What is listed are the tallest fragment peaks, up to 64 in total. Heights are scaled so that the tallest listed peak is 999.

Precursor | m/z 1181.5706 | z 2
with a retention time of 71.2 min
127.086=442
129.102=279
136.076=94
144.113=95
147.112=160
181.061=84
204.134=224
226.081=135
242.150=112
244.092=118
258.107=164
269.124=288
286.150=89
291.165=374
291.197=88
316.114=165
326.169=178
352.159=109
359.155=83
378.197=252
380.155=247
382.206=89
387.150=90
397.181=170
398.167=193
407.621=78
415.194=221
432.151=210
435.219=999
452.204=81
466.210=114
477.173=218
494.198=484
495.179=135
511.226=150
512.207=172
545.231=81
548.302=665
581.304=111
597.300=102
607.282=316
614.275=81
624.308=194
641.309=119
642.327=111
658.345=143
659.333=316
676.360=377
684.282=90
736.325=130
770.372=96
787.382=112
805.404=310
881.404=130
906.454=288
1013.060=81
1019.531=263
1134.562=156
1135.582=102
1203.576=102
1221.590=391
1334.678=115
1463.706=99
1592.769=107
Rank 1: (carb)-ENKNLQEEISDLTEQLGSSGK, possible, 60%; or ENK(carb)NLQEEISDLTEQLGSSGK, unlikely, 35%
Peak labels (best match):
147.112: y1 +K
204.134: y2 +G
291.165: y3 +S
378.197: y4 +S
435.219: y5 +G
548.302: y6 +L
676.360: y7 +Q
805.404: y8 +E
906.454: y9 +T
1019.531: y10 +L
1134.562: y11 +D
1221.590: y12 +S
1334.678: y13 +I
1463.706: y14 +E
1592.769: y15 +E
415.194: b3 +(carb)-ENK
770.372: b6 +NLQ
129.102: y1-H2O
658.345: y7-H2O
659.333: y7-NH3
1203.576: y12-H2O
397.181: b3-H2O
398.167: b3-NH3
511.226: b4-H2O
512.207: b4-NH3
624.308: b5-H2O
881.404: b7-H2O
242.150: internal-LQ
258.107: internal-QE
359.155: internal-TEQ
387.150: internal-QEE

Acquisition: The sample material stems from Homo sapiens. Conditions of this sample: clinical group: histologically normal; time: adult; material: esophagus; extract: SDS-PAGE gel protein fractionation; method: gel fractionation, LTQ Orbitrap Velos; fraction: 23. Peptides were produced with trypsin as the protease. Which fragmentation method? HCD.